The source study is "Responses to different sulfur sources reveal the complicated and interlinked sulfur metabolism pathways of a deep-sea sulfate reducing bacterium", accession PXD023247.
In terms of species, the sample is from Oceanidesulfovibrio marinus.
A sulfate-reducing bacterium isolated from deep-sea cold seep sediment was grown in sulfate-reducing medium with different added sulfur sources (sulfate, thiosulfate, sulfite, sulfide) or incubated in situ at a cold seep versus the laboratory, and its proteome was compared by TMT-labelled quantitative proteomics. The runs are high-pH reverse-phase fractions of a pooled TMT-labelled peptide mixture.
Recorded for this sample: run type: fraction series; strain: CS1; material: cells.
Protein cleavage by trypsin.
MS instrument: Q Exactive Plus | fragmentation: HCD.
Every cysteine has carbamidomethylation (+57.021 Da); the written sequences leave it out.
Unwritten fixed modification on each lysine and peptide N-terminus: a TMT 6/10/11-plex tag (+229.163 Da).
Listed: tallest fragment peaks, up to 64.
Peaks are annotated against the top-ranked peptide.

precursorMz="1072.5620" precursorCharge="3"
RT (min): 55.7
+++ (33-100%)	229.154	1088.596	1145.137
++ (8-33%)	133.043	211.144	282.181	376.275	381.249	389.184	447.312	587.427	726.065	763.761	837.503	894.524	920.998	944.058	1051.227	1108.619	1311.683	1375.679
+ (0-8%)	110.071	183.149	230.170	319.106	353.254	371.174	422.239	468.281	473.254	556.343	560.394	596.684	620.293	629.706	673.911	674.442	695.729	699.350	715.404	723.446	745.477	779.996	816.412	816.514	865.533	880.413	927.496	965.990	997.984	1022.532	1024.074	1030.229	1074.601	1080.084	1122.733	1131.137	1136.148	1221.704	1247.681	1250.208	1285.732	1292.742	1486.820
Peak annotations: imm H = 110.071, tag ion = 230.170, y1 = 376.275, y2 = 447.312, b2 = 473.254, y3 = 560.394, b3 = 620.293, y4 = 674.442, y11++ = 715.404, y5 = 745.477, b5-CH4SO = 816.412, y6 = 816.514, b5 = 880.413, y15++ = 920.998, b16++ = 997.984, p-CH4SO+++ = 1051.227, y8 = 1108.619, y9 = 1221.704, y10 = 1292.742, b10-CH4SO = 1311.683, b10 = 1375.679, y12 = 1486.820
Call: NEM(+15.99)M(+15.99)LPAVLDPWAGHALYEAANLAK (0.99)
Modifications: oxidation on M3 and oxidation on M4
Molecular formula: C139[13C]8H229N33[15N]2O41S2
Monoisotopic mass: 3214.6561 Da
Error: +2.5 ppm
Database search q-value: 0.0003
Protein: Electron transfer flavoprotein subunit beta (DQK91_00990, A0A6P1ZL71)
Residues: 32-56
Taxon: Oceanidesulfovibrio marinus